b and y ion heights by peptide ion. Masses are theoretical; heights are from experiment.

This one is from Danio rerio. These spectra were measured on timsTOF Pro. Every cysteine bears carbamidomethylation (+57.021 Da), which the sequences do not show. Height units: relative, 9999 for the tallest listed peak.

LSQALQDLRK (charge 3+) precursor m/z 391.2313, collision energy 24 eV
201.123, 1853 <b2>;
303.214, 3405 <y2>;
329.182, 1723 <b3>;
330.195, 2802 <y5++>;
386.737, 2802 <y6++>;
400.219, 5346 <b4>;
416.298, 7587 <y3>;
422.256, 4438 <y7++>;
486.285, 4267 <y8++>;
513.291, 819 <b9++>;
513.303, 1897 <b5>;
529.801, 3964 <y9++>;
531.325, 5991 <y4>;
641.362, 1551 <b6>;
659.383, 9999 <y5>;
772.468, 7587 <y6>;
843.505, 4914 <y7>;
971.563, 388 <y8>

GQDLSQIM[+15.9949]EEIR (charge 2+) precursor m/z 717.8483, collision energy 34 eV
288.203, 3852 <y2>;
301.114, 9999 <b3>;
414.198, 7612 <b4>;
417.246, 1009 <y3>;
501.230, 4677 <b5>;
546.288, 4953 <y4>;
629.289, 7612 <b6>;
693.324, 3945 <y5>;
742.373, 4494 <b7>;
806.408, 4587 <y6>;
889.408, 2934 <b8>;
934.466, 3120 <y7>;
1021.498, 3762 <y8>;
1134.582, 2934 <y9>;
1249.609, 917 <y10>;
1260.578, 2202 <b11>

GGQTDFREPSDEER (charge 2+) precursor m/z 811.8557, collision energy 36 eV
243.109, 4643 <b3>;
304.162, 9999 <y2>;
344.156, 2619 <b4>;
433.204, 6904 <y3>;
459.183, 2976 <b5>;
732.316, 4523 <y6>;
762.353, 4047 <b7>;
861.358, 5712 <y7>;
891.396, 3452 <b8>;
1164.528, 2380 <y9>;
1190.507, 5478 <b11>;
1319.550, 1071 <b12>